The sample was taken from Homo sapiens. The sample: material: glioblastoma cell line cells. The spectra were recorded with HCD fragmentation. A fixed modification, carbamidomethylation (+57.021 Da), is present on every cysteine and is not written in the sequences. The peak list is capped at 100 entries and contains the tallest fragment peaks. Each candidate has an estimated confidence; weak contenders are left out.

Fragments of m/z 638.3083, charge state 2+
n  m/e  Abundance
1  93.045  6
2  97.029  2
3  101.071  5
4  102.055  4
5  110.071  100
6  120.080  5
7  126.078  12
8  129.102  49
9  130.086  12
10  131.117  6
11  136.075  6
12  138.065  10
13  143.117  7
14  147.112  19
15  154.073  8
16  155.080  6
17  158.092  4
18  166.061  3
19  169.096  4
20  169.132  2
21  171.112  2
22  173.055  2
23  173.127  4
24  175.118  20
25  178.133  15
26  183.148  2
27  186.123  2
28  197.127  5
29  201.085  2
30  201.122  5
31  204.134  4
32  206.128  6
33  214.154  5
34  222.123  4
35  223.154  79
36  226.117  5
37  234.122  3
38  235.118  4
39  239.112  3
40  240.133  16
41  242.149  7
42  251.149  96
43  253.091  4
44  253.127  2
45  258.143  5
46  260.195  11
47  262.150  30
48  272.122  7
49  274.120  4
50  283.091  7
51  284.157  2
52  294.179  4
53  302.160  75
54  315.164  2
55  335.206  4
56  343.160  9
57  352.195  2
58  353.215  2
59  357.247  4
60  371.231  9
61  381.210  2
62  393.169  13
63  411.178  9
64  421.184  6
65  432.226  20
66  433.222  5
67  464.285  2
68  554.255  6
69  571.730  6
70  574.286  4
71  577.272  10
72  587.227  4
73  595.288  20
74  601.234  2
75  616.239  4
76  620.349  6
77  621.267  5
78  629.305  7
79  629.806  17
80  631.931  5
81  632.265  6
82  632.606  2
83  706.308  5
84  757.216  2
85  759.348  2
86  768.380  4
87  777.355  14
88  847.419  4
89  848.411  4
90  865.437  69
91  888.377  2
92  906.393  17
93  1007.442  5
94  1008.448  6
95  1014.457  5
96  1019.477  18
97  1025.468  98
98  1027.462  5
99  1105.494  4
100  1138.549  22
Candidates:
1. HLCPTLYESR | almost certain
Precursor error: -4.5 ppm
Matched intensity: 50%
Cleavages seen: 7 of 9
Species: Homo sapiens
Measured neutral mass: 1274.602 Da
Explained peaks:
102.06 imm. E
110.07 imm. H
136.08 imm. Y
158.09 y_1-NH3+
175.12 y_1+
223.15 a_2+
251.15 b_2+
262.15 y_2+
274.12 internal-LC
393.17 b_3-H2O+
411.18 b_3+
433.22 y_7++
554.26 y_4+
629.31 parent-H2O++
768.38 y_6+
847.42 y_7-H2O+
848.41 y_7-NH3+
865.44 y_7+
1008.45 y_8-NH3+
1014.46 b_8+
1025.47 y_8+
1138.55 y_9+